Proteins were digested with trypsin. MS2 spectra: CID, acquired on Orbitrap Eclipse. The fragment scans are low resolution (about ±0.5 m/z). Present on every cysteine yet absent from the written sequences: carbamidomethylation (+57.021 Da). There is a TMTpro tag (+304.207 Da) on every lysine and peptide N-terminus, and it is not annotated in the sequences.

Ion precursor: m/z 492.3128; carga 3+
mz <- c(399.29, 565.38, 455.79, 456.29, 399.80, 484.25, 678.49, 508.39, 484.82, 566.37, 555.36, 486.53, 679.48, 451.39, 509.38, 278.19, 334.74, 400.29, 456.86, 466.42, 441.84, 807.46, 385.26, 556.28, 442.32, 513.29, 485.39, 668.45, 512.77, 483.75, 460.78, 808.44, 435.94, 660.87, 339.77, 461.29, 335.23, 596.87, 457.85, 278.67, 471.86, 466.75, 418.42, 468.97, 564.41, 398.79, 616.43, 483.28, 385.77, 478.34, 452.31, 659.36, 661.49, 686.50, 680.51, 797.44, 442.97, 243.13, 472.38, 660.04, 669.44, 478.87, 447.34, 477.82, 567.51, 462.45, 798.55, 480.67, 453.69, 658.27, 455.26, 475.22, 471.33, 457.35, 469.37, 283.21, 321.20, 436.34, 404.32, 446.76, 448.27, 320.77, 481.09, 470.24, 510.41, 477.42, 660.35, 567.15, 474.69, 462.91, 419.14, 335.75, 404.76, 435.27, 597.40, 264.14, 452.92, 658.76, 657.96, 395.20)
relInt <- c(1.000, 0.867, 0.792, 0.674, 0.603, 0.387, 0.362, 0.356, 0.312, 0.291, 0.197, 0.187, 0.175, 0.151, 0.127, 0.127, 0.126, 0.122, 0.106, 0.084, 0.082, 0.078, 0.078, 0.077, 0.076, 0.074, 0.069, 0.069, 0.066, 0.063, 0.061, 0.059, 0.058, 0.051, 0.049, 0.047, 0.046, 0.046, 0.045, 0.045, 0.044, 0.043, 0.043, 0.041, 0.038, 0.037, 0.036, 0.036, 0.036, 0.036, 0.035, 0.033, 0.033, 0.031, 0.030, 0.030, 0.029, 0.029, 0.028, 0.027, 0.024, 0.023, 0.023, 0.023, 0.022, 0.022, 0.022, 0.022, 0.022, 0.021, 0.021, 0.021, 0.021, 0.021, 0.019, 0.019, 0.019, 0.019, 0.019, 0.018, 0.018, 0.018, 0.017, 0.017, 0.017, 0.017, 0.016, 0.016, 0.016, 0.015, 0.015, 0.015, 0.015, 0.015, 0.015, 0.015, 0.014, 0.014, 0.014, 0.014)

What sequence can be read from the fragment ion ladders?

The precursor at m/z 492.3128 with charge 3+ has a neutral mass of 1473.917 Da.

In the y series, reading runs from the C-terminus and begins at water plus a proton (19.018):
y1 451.39: +432.37 = K(+304.21)
y2 508.39: +57.00 = G
y3 565.38: +56.99 = G
y4 678.49: +113.11 = L/I
y5 807.46: +128.97 = E
MH+ minus the last y ion: 667.46 = unidentified residues

b series, read from the N-terminus, beginning at a proton (1.007):
b1 418.42: +417.41 = L/I with the terminal +304.21
b2 555.36: +136.94 = H
b3 668.45: +113.09 = L/I
b4 797.44: +128.99 = E

The assignment is LHLELGGK, and calculation gives its mass as 1473.916 Da. Caveat: nothing in these steps tells L from I.

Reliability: 0.99
Annotated peaks: y1 = 451.39 | y2 = 508.39 | y3 = 565.38 | y4 = 678.49 | y4^2+ = 339.77 | y5 = 807.46 | b1 = 418.42 | b2 = 555.36 | b2^2+ = 278.19 | b3 = 668.45 | b3^2+ = 334.74 | b4 = 797.44 | b4^2+ = 399.29 | b5^2+ = 455.79 | b6^2+ = 484.25 | p-H2O^3+ = 486.53 | y1 isotope = 452.31 | y2 isotope = 509.38 | b2 isotope = 556.28 | y3 isotope = 566.37 | b3 isotope = 669.44 | y4 isotope = 679.48